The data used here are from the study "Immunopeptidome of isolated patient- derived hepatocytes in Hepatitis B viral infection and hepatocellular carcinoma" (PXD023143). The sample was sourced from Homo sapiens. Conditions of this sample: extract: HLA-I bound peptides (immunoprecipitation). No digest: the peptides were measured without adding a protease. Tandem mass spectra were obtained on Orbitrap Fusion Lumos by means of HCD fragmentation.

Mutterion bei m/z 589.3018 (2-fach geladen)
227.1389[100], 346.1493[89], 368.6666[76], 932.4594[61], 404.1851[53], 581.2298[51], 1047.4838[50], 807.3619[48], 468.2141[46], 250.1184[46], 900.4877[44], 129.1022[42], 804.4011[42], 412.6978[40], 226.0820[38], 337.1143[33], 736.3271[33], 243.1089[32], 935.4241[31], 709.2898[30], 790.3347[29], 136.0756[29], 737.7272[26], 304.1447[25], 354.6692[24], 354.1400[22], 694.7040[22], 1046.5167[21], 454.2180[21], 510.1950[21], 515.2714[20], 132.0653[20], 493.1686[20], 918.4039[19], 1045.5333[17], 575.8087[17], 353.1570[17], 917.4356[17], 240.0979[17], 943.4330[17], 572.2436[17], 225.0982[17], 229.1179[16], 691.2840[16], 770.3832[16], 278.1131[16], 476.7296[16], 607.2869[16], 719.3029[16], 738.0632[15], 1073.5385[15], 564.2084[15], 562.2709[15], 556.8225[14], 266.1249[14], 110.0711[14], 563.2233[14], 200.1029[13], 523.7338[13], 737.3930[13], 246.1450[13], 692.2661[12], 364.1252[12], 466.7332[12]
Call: NYQRIEQNL (99%)
Precursor mass error: +0.3 ppm
Matched intensity: 18%
Cleavages seen: 4 of 8
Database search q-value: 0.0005
Protein match: Serine/threonine-protein kinase ULK2 (ULK2, Q8IYT8)
Protein positions: 409-417
Taxon: Homo sapiens
Order not fixed by the main ion series: N1-Y2, Q3-R4, I5-E6, N8-L9
Ion assignments: 136.0756 immonium Y, 229.1179 y(2)-NH3, 246.1450 y(2), 250.1184 a(2), 278.1131 b(2), 466.7332 b(7)++, 562.2709 b(4), 804.4011 b(6), 900.4877 y(7), 932.4594 b(7), 1045.5333 y(8)-H2O